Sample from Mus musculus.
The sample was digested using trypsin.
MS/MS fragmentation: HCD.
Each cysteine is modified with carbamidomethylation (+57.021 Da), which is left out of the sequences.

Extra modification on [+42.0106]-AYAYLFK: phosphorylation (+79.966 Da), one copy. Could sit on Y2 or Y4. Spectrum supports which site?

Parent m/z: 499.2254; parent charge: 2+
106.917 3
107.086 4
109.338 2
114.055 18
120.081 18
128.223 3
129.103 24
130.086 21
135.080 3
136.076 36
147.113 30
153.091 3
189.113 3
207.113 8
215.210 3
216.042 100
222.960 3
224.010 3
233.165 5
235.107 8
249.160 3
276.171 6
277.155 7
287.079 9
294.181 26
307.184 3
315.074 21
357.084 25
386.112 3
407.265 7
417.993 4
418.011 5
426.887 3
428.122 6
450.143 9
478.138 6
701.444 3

The fragment evidence, b2 at 357.084 and b3 at 428.122, agrees with Y2 but not with Y4. The modified residue is Y2: [+42.0106]-AY[+79.9663]AYLFK.

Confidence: 0.99
Identified fragments:
b1 114.055
immonium F 120.081
y1-H2O 129.103
y1-NH3 130.086
immonium Y 136.076
y1 147.113
int. AY-CO 207.113
immonium Y(ph) 216.042
int. AY 235.107
y2-H2O 276.171
y2-NH3 277.155
int. Y[+79.9663]A-CO 287.079
y2 294.181
int. Y[+79.9663]A 315.074
b2 357.084
y3 407.265
b3 428.122
int. Y[+79.9663]AY 478.138